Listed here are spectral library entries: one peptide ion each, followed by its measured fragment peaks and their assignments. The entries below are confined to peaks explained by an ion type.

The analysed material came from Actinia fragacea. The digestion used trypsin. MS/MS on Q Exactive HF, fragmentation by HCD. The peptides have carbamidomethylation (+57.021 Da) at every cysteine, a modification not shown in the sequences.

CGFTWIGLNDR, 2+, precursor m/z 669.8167
120.081; I=45 [F immonium]
133.043; I=14 [a1]
175.118; I=34 [y1]
218.059; I=49 [b2]
337.131; I=20 [a3]
365.126; I=49 [b3]
404.189; I=12 [y3]
448.163; I=21 [b4-H2O]
574.293; I=100 [y5]
687.376; I=65 [y6]
873.454; I=74 [y7]
974.501; I=75 [y8]
1121.566; I=22 [y9]
1178.596; I=13 [y10]
Conf.: 99%

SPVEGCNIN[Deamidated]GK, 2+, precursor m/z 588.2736
102.056; I=20 [E immonium]
129.103; I=100 [y1-H2O]
130.087; I=28 [y1-NH3]
133.043; I=17 [C(cam) immonium]
147.113; I=50 [y1]
157.098; I=79 [a2]
169.134; I=35 [internal PV-CO]
185.092; I=85 [b2]
186.124; I=12 [y2-H2O]
197.129; I=26 [internal PV]
201.124; I=17 [internal VE-CO]
204.135; I=36 [y2]
229.119; I=14 [internal VE]
266.150; I=16 [b3-H2O]
284.161; I=32 [b3]
319.161; I=71 [y3]
413.204; I=16 [b4]
432.245; I=12 [y4]
544.756; I=28 [y10^2+]
763.340; I=64 [y7]
874.371; I=25 [y8-H2O]
892.382; I=72 [y8]
991.446; I=39 [y9]
Conf.: 99%

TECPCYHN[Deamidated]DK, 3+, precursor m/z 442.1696
102.055; I=28 [E immonium]
110.071; I=44 [H immonium]
129.102; I=76 [y1-H2O]
130.086; I=31 [y1-NH3]
133.043; I=59 [C(cam) immonium]
136.076; I=44 [Y immonium]
147.112; I=72 [y1]
203.102; I=100 [a2]
230.095; I=13 [internal CP-CO]
231.097; I=37 [b2]
258.090; I=15 [internal CP]
262.139; I=59 [y2]
301.128; I=13 [internal YH]
368.120; I=14 [internal HN[Deamidated]D]
377.165; I=39 [y3]
467.688; I=42 [y7^2+]
514.223; I=22 [y4]
539.192; I=19 [y8-NH3^2+]
558.209; I=17 [internal PCYH]
673.241; I=16 [internal PCYHN[Deamidated]]
837.317; I=20 [y6]
934.368; I=30 [y7]
Conf.: 99%